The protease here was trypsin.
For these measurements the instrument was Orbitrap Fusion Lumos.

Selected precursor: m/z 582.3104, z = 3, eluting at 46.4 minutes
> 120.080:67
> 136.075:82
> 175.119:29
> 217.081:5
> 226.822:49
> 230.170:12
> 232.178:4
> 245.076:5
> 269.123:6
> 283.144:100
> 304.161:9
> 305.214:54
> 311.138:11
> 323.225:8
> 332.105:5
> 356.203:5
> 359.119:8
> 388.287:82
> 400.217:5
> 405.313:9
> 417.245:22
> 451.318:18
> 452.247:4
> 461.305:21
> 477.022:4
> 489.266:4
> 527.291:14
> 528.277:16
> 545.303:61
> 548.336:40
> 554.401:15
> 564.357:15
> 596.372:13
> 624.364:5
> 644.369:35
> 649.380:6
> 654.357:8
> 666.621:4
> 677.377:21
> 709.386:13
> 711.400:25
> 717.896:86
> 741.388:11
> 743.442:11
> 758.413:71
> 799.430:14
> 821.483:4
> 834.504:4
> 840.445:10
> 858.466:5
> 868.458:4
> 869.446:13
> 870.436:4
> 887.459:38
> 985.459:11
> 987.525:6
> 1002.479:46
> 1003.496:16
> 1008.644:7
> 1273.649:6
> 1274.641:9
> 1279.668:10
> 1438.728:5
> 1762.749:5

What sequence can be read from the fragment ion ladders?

Precursor (3+) at m/z 582.3104: neutral mass 1743.909 Da.

y series, reading in from the C-terminus, initial value water plus a proton (19.018):
y1 175.119: +156.101 = R
y2 304.161: +129.042 = E
y3 417.245: +113.084 = L/I
y4 545.303: +128.058 = Q
y5 644.369: +99.066 = V
y6 758.413: +114.044 = N
y7 887.459: +129.046 = E
y8 1002.479: +115.020 = D
Step from the final y ion to the whole peptide (MH+): 742.44 = a stretch that the mass alone does not identify

From the N-terminus, the b series, with one proton (1.007) as its origin:
b2 311.138: +310.131 = tentatively F + Y, order unknown
b3 743.442: +432.304 = K(+304.21)
b4 858.466: +115.024 = D

Reading, N- to C-terminus: <310.131>K(tmtpro)DENVQLER (unresolved stretches are given as masses). L = Leu or Ile.

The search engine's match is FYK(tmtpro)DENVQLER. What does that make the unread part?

- FY: calculated 310.132, observed 310.131
The peptide's calculated mass is 1743.912 Da.

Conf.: 0.99
Fragment assignments:
y1 175.119
y2 304.161
y3 417.245
y4 545.303
y5 644.369
y6 758.413
y7 887.459
y8 1002.479
y9++ 717.896
y10++ 799.430
b2 311.138
b3 743.442
b4 858.466
y3-NH3 400.217
y4-H2O 527.291
y4-NH3 528.277
y6-NH3 741.388
y7-H2O 869.446
y7-NH3 870.436
y8-NH3 985.459
y9-NH3++ 709.386
a2 283.144
int(DE-CO) 217.081
int(DE) 245.076
int(DEN) 359.119
int(K(tmtpro)D) 548.336
int(YK(tmtpro)) 596.372
int(K(tmtpro)DE) 677.377
int(YK(tmtpro)D) 711.400
int(YK(tmtpro)DE) 840.445
imm F 120.080
imm Y 136.075
whole tag 305.214